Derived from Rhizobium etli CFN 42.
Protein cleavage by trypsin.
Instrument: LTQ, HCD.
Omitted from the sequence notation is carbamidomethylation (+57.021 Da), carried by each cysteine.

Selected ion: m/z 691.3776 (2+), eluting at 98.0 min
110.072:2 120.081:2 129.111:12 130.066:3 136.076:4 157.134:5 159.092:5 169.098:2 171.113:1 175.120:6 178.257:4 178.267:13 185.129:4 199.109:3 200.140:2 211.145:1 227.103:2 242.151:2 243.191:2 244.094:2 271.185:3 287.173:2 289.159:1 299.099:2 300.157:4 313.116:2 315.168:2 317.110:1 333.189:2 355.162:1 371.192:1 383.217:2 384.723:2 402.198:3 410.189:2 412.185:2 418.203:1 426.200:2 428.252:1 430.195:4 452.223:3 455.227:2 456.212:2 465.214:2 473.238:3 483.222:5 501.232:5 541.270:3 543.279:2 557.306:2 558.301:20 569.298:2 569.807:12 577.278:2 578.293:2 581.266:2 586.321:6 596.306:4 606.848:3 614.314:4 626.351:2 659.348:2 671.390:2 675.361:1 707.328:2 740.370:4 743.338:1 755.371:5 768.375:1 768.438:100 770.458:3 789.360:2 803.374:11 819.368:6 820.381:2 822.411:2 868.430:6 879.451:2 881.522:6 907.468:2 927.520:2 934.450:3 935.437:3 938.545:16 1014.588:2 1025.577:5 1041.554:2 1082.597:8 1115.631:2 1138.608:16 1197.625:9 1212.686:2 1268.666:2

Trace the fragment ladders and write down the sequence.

Precursor m/z = 691.3776, charge = 2+, neutral mass = 1380.741 Da.

y fragments, read from the C-terminus, starting with one water and one proton (19.018):
y1 175.120: +156.102 = R
y3 333.189: +158.069 = possibly A + S, or G + T
y5 558.301: +225.112 = possibly P + Q
y6 671.390: +113.089 = L/I
y7 768.438: +97.048 = P
y8 881.522: +113.084 = L/I
y9 938.545: +57.023 = G
y10 1025.577: +87.032 = S
y11 1082.597: +57.020 = G
y12 1197.625: +115.028 = D
y13 1268.666: +71.041 = A
How far from the last y ion to MH+? 113.08 = L/I

b series, reading in from the N-terminus, initial value a proton (1.007):
b2 185.129: +184.122 = possibly A + L/I
b3 300.157: +115.028 = D
b? 501.232: +201.075 = possibly N + S
b? 614.314: +113.082 = L/I

Combined: LADGSGLPL[225.112 Da][158.069 Da]R. These steps give only the mass of each gap. Any L could be I.

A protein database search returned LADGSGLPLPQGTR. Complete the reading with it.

225.112 = PQ (calculated 225.111)
158.069 = GT (calculated 158.069)
Peptide mass: 1380.736 Da (calculated).

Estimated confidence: 99%
Fragment matches: 175.120 y1, 333.189 y3, 558.301 y5, 671.390 y6, 768.438 y7, 384.723 y7^2, 881.522 y8, 938.545 y9, 1025.577 y10, 1082.597 y11, 1197.625 y12, 1268.666 y13, 185.129 b2, 300.157 b3, 501.232 b6, 614.314 b7, 541.270 y5-17, 426.200 b5-18, 483.222 b6-18, 596.306 b7-18, 157.134 a2, 473.238 a6, 586.321 a7, 171.113 int. GL, 211.145 int. LP, 244.094 int. ADG, 315.168 int. GSGL, 317.110 int. DGSG